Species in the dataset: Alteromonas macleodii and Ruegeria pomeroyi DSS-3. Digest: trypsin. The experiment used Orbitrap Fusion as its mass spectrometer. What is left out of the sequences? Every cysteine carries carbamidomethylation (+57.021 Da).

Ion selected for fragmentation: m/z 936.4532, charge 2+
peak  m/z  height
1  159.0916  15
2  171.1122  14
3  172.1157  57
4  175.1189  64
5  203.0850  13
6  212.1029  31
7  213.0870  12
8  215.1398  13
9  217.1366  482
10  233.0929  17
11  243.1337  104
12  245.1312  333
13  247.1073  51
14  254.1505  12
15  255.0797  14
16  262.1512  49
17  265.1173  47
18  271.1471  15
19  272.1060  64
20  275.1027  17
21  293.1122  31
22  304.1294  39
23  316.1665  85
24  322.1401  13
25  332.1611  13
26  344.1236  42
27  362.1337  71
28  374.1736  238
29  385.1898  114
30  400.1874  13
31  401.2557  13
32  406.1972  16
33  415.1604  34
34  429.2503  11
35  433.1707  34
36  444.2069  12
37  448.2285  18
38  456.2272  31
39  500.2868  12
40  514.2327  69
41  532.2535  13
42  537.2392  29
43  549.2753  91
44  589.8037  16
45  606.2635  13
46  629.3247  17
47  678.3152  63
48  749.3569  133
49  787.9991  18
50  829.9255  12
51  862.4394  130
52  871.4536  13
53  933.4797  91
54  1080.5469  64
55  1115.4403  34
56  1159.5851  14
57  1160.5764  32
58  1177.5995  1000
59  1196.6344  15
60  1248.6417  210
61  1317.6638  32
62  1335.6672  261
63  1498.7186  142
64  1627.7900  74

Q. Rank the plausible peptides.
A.
1. MLEYSAPFALAETWSR: 99%

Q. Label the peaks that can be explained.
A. {"175.1189": "y1 +R", "262.1512": "y2 +S", "448.2285": "y3 +W", "549.2753": "y4 +T", "678.3152": "y5 +E", "749.3569": "y6 +A", "862.4394": "y7 +L", "933.4797": "y8 +A", "1080.5469": "y9 +F", "1177.5995": "y10 +P", "1248.6417": "y11 +A", "1335.6672": "y12 +S", "1498.7186": "y13 +Y", "1627.7900": "y14 +E", "245.1312": "b2 +ML", "374.1736": "b3 +E", "537.2392": "b4 +Y", "532.2535": "y4-NH3", "1159.5851": "y10-H2O", "1160.5764": "y10-NH3", "1317.6638": "y12-H2O", "606.2635": "b5-H2O", "217.1366": "a2", "215.1398": "LE-CO internal", "243.1337": "LE internal", "265.1173": "EY-CO internal", "275.1027": "EY-H2O internal", "293.1122": "EY internal", "304.1294": "YSA-H2O internal", "316.1665": "APF internal", "322.1401": "YSA internal", "406.1972": "LEY internal", "429.2503": "PFAL internal", "500.2868": "PFALA internal", "629.3247": "PFALAE internal", "159.0916": "W immonium"}